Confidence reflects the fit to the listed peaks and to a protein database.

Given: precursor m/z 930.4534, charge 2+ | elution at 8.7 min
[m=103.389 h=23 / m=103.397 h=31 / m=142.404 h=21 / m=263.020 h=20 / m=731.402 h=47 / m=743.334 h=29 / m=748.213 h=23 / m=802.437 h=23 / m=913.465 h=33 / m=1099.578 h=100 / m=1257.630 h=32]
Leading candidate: AGSGSATASAPAEAPKEETK [60%]
Peak annotations: y6 (731.402); y7 +A (802.437); y10 +PAE (1099.578); y12 +SA (1257.630); y8-18 (913.465); b10-18 (743.334)

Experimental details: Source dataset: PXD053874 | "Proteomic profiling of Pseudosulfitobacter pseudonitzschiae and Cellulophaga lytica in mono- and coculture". Species listed for the study: Cellulophaga lytica and Pseudosulfitobacter pseudonitzschiae. Experimental condition: material: cells from agar colonies; medium: RMAR agar (1.2% agar). Proteolytic enzyme: trypsin. MS/MS on Orbitrap Exploris 480, fragmentation by HCD.